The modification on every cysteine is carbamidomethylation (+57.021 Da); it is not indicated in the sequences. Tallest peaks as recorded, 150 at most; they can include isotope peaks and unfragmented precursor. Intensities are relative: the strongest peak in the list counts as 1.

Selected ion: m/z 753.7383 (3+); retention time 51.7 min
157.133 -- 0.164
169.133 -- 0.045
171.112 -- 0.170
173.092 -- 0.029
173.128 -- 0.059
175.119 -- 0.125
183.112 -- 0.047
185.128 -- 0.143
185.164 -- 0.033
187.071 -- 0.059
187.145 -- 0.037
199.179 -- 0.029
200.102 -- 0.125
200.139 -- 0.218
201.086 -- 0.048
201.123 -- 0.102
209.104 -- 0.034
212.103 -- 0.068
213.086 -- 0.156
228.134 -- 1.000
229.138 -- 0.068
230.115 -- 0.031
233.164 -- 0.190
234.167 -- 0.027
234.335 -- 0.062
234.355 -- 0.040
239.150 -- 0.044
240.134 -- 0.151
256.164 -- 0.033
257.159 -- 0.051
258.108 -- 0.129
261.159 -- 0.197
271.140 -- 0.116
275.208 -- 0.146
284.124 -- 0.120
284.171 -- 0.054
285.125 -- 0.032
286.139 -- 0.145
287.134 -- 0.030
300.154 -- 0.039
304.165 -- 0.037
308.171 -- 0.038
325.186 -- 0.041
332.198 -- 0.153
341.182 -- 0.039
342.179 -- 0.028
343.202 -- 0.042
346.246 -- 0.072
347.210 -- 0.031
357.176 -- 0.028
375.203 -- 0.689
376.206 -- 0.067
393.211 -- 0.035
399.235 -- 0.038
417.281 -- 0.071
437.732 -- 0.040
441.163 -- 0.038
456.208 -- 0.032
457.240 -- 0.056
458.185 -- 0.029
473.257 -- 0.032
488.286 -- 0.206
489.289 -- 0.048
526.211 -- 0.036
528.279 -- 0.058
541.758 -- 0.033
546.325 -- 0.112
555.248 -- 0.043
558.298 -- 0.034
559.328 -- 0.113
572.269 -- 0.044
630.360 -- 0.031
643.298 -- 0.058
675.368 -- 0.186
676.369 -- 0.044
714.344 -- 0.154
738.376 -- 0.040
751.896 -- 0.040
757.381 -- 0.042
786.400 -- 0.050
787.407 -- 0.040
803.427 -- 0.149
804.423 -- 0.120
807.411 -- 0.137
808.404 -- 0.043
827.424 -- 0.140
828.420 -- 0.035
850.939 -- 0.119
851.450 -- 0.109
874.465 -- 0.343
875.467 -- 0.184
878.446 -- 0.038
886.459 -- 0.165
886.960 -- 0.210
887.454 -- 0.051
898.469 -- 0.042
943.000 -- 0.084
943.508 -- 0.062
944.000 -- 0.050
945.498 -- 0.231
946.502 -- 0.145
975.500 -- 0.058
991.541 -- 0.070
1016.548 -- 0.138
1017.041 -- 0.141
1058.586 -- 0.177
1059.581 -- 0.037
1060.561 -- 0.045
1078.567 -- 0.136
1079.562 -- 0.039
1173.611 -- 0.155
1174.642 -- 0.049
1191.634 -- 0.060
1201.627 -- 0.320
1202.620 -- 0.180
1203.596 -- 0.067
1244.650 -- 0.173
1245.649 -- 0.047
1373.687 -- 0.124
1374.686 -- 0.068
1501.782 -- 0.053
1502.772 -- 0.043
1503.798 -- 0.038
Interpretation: [+43.0058]-AIFLAAQKEADLAAQEEAAKK - 99%
Formula: C99H163N27O33 | Error: +1.1 ppm | Bond coverage: 18 of 20 | Source protein: Large ribosomal subunit protein uL11m (MRPL11, Q9Y3B7) | Organism: Homo sapiens | Precursor neutral mass: 2258.193 Da | Order taken from the database: A1-I2
Assignments: {"275.208": "y_2", "346.246": "y_3", "417.281": "y_4", "546.325": "y_5", "675.368": "y_6", "803.427": "y_7", "874.465": "y_8", "437.732": "y_8 2+", "945.498": "y_9", "473.257": "y_9 2+", "1058.586": "y_10", "1173.611": "y_11", "1244.650": "y_12", "1373.687": "y_13", "1501.782": "y_14", "850.939": "y_16 2+", "886.459": "y_17 2+", "943.000": "y_18 2+", "1016.548": "y_19 2+", "228.134": "b_2", "375.203": "b_3", "488.286": "b_4", "559.328": "b_5", "630.360": "b_6", "1201.627": "b_11", "786.400": "y_7-NH3", "393.211": "y_7-H2O 2+", "200.139": "a_2", "347.210": "a_3", "157.133": "int. LA-CO", "173.092": "int. EA-CO", "185.128": "int. LA", "187.071": "int. AD", "200.102": "int. AQ", "201.086": "int. EA", "230.115": "int. QE-CO", "233.164": "int. IF-CO", "256.164": "int. LAA", "257.159": "int. QK", "258.108": "int. QE", "261.159": "int. IF", "271.140": "int. AAQ", "300.154": "int. ADL", "332.198": "int. FLA", "399.235": "int. AAQK", "457.240": "int. AQKE", "458.185": "int. AQEE", "229.138": "b_2 M+1", "234.167": "int. IF-CO M+1", "376.206": "b_3 M+1", "489.289": "b_4 M+1", "676.369": "y_6 M+1", "787.407": "y_7-NH3 M+1", "875.467": "y_8 M+1", "886.960": "y_17 2+ M+1", "887.454": "y_17 2+ M+2", "943.508": "y_18 2+ M+1", "946.502": "y_9 M+1", "1017.041": "y_19 2+ M+1", "1059.581": "y_10 M+1", "1202.620": "b_11 M+1", "1245.649": "y_12 M+1", "1374.686": "y_13 M+1", "1502.772": "y_14 M+1"}

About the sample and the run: The sample comes from Homo sapiens. Conditions of this sample: material: lung tissue; clinical group: lung squamous cell carcinoma tumor; method: label-free LC-MS/MS, Q Exactive, basic reversed-phase fractionation; fraction: bRPLC fraction 06. The protease used was trypsin. The method of fragmentation was HCD.